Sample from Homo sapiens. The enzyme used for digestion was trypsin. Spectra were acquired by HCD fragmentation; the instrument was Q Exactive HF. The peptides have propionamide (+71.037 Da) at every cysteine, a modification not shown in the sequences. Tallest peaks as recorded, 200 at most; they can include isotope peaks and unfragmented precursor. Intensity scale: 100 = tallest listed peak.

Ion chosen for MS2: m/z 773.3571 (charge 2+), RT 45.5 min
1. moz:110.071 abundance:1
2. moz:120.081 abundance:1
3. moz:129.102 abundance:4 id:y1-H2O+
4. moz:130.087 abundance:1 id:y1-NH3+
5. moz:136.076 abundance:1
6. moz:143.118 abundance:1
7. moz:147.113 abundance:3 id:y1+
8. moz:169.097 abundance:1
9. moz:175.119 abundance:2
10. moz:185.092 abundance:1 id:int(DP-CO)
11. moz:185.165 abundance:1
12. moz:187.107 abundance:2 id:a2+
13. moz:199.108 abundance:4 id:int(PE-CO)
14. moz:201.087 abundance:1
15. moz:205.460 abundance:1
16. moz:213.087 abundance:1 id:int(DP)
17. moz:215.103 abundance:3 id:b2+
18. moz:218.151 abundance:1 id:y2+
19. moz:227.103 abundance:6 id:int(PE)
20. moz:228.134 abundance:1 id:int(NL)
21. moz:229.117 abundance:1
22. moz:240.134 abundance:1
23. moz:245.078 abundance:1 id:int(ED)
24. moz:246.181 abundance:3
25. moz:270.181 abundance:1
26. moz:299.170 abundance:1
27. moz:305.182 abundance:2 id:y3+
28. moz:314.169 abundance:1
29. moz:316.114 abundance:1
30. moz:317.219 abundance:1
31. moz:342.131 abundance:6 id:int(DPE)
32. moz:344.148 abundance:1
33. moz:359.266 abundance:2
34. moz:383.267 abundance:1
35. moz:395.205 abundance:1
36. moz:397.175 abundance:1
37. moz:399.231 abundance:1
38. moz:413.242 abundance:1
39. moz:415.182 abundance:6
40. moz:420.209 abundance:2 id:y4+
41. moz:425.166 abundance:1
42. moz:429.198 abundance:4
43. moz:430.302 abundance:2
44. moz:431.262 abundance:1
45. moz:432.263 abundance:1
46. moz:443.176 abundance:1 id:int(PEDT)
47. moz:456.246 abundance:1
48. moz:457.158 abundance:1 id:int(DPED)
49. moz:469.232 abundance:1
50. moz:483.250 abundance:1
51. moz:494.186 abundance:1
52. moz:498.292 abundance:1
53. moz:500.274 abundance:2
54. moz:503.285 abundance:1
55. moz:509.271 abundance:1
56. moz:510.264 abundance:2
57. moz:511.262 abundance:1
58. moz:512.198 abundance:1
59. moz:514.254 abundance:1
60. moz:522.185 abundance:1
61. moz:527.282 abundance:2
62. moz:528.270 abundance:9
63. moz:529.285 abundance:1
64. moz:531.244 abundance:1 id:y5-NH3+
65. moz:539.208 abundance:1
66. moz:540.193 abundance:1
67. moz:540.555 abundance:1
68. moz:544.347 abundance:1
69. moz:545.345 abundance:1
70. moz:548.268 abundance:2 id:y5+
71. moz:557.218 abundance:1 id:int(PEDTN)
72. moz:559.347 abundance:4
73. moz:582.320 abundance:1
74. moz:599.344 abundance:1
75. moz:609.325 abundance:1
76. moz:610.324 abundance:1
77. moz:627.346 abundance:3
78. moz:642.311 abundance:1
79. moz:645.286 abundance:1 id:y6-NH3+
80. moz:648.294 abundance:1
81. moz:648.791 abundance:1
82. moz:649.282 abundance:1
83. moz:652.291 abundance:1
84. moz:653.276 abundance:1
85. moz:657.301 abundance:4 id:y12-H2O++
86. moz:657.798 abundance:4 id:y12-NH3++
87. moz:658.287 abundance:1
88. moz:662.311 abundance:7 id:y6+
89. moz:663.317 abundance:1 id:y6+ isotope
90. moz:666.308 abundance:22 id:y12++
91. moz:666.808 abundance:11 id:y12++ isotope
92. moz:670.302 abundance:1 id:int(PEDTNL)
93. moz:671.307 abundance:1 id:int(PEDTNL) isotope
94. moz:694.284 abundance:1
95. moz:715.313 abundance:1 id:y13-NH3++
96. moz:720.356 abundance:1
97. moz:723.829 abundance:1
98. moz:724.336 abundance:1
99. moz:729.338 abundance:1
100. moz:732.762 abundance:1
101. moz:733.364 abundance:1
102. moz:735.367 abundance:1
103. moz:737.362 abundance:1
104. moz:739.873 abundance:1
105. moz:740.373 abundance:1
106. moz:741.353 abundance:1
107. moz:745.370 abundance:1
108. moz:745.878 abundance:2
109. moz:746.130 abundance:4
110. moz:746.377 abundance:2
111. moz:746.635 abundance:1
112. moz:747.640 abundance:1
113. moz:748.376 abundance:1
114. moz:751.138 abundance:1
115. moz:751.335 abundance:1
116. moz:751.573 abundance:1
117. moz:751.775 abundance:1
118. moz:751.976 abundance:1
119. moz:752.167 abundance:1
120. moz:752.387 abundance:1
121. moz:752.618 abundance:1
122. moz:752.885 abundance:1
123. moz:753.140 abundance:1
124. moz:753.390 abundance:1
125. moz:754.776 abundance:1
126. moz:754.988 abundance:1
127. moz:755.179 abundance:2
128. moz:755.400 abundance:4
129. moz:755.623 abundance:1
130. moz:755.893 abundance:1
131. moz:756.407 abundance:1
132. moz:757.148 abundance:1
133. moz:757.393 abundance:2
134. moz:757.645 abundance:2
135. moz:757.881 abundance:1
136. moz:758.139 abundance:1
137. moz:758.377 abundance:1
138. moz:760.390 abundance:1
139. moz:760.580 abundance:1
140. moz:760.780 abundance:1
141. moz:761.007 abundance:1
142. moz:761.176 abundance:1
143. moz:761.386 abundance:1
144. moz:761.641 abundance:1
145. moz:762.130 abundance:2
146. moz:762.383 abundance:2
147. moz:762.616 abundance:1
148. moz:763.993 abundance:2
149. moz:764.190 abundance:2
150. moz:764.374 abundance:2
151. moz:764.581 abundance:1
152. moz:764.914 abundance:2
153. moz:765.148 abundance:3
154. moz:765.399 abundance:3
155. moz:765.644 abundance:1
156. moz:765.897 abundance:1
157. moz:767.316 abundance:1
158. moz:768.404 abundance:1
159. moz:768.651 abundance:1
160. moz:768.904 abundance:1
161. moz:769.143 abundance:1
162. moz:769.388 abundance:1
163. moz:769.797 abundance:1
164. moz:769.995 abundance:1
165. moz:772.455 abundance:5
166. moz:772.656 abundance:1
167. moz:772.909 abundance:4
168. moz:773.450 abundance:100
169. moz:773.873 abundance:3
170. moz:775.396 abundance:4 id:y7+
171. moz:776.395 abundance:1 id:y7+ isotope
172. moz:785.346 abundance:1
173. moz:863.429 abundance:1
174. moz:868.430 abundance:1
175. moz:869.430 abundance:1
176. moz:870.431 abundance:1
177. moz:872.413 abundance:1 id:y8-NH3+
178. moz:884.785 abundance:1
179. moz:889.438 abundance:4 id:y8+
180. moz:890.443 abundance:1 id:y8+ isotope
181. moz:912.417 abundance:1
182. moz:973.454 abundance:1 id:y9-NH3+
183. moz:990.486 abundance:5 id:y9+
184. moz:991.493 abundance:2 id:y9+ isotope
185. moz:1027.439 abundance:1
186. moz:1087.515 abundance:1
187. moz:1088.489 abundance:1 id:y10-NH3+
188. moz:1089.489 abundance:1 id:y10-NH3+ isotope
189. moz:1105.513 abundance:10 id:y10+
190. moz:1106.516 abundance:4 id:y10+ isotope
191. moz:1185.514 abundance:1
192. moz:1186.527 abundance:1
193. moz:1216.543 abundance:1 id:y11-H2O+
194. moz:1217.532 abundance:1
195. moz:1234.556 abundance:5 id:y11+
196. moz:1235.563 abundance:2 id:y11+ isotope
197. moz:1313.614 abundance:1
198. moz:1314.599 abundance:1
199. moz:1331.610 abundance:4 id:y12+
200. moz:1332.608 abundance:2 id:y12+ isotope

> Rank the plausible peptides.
{"VDPEDTNLNQDSAK": "confident"}

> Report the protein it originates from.
DnaJ homolog subfamily C member 21 (DNAJC21, Q5F1R6), residues 412 to 425.

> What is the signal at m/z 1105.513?
You are looking at y10+ at m/z 1105.513, which corresponds to the last 10 residues (DTNLNQDSAK), charge 1+.

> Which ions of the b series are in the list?
b2.